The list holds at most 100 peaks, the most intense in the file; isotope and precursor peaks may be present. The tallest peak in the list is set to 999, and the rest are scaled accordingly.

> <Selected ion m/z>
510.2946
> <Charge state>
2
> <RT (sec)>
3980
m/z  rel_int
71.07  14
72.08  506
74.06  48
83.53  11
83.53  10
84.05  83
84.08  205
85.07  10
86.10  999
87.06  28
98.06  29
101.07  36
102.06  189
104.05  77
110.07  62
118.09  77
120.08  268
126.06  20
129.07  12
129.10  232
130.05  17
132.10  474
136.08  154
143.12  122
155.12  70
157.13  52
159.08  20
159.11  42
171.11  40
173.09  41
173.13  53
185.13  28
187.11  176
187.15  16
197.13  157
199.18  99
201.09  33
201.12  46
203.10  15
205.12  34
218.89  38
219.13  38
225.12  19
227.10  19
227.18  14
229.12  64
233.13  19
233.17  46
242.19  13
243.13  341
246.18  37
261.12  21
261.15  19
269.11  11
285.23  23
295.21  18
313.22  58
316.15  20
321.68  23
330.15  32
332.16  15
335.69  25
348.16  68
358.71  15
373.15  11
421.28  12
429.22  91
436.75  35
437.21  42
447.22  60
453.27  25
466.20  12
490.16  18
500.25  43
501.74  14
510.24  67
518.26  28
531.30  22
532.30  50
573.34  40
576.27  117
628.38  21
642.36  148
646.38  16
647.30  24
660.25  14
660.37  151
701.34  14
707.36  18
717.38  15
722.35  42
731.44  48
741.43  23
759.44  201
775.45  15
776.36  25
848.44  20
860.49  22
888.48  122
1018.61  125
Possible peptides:
* KIAPYSVEI (0.99)
Modifications: none | Calculated mass: 1018.5699 Da | Error: +4.7 ppm | Explained intensity: 65% | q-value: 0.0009 | Protein match: DNA-dependent protein kinase catalytic subunit (PRKDC, P78527) | Residues: 99-107 | Observed mass: 1018.575 Da | Order not shown by the fragments: K1-I2, P4-Y5
Assignments: immonium L/I = 86.10 | immonium V = 72.08 | y(1) = 132.10 | y(2)-H2O = 243.13 | immonium K-NH3 = 84.08 | b(7) = 759.44 | immonium E = 102.06 | SV internal = 187.11 | b(4)-NH3 2+ = 197.13 | immonium Y = 136.08 | b(6) = 660.37 | b(6)-H2O = 642.36 | b(8) = 888.48 | PYSVE internal = 576.27 | immonium E-H2O = 84.05 | PYS internal = 348.16 | VE internal = 229.12 | PYSV internal = 447.22 | b(3) = 313.22 | IA-CO internal = 157.13 | a(7) = 731.44 | VE-CO internal = 201.12 | SV-CO internal = 159.11 | b(5) = 573.34 | PYS-H2O internal = 330.15 | IA internal = 185.13 | b(7)-H2O = 741.43 | b(6)-H2O 2+ = 321.68 | a(3) = 285.23 | a(8) = 860.49 | PY internal = 261.12 | SVE internal = 316.15 | PY-CO internal = 233.13 | y(2) = 261.15 | b(3)-H2O = 295.21 | y(6) = 707.36 | APY internal = 332.16 | b(2) = 242.19

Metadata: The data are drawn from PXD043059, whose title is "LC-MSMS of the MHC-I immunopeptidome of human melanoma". Organism of origin: Homo sapiens. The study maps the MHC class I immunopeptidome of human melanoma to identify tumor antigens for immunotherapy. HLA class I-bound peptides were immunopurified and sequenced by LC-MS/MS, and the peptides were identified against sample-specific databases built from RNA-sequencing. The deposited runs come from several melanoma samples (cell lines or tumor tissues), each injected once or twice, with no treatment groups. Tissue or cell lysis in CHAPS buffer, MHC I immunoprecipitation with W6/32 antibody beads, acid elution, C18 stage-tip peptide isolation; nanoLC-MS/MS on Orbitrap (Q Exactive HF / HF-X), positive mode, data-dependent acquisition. The sample: extract: MHC class I immunoprecipitated peptides. The workflow contained no protease digestion step.